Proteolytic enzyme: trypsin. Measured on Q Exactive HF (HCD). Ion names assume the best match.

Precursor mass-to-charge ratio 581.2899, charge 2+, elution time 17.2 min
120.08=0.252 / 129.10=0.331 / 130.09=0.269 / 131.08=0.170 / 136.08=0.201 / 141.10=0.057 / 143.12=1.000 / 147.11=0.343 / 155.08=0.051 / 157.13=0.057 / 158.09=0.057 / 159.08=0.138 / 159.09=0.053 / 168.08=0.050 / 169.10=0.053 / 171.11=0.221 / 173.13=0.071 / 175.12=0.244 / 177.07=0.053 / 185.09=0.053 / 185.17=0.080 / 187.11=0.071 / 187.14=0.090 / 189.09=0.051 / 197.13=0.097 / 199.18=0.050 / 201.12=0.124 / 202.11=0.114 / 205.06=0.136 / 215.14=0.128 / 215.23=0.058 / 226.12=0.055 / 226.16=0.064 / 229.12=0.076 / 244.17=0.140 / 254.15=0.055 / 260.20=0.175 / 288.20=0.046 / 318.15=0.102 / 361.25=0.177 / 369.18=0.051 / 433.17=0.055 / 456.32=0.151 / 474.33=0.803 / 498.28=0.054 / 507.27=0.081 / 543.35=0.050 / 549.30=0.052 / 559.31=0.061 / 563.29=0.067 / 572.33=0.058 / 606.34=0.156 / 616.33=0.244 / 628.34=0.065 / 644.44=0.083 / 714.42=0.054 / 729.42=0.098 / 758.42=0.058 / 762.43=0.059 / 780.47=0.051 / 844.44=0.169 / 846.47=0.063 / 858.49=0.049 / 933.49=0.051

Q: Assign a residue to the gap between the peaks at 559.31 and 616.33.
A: For a gap of 57.02, the match is glycine (G), with residue mass 57.02.

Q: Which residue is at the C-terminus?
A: The residue is lysine (K).

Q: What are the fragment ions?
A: 129.10 -> y_1-H2O+, 130.09 -> y_1-NH3+, 147.11 -> y_1+, 177.07 -> a_2+, 205.06 -> b_2+, 254.15 -> b_3-CH4SO+, 318.15 -> b_3+, 369.18 -> b_4-CH4SO+, 433.17 -> b_4+, 549.30 -> precursor-CH4SO++, 559.31 -> y_5+, 616.33 -> y_6+, 729.42 -> y_7+, 844.44 -> y_8+

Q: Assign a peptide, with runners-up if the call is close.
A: M[Oxidation]GLDIGPESVK
Certainty: high
Runners-up: none close